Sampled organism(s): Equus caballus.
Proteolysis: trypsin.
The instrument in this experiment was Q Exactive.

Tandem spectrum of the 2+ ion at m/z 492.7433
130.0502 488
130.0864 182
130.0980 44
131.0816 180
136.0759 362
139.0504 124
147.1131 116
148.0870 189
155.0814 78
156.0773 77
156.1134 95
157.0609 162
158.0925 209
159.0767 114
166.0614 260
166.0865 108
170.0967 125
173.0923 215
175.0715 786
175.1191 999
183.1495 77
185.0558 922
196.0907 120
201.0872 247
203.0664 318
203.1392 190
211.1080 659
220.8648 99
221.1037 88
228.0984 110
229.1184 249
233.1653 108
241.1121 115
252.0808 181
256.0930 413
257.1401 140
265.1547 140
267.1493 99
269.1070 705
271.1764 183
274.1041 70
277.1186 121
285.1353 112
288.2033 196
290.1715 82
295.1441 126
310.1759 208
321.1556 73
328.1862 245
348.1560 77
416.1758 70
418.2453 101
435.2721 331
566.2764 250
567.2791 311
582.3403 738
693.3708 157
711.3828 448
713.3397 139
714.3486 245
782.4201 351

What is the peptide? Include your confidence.
DSAEFFIR (confidence 99%)

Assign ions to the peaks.
mz,ion
131.0816,internal SA-CO
158.0925,y1-NH3
159.0767,internal SA
173.0923,internal AE-CO
175.0715,a2
175.1191,y1
185.0558,b2-H2O
201.0872,internal AE
203.0664,b2
256.0930,b3-H2O
267.1493,internal FF-CO
271.1764,y2-NH3
274.1041,b3
277.1186,internal EF
288.2033,y2
295.1441,internal FF
348.1560,internal AEF
418.2453,y3-NH3
435.2721,y3
582.3403,y4
693.3708,y5-H2O
711.3828,y5
782.4201,y6

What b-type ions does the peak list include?
b2 and b3.

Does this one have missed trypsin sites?
None were missed.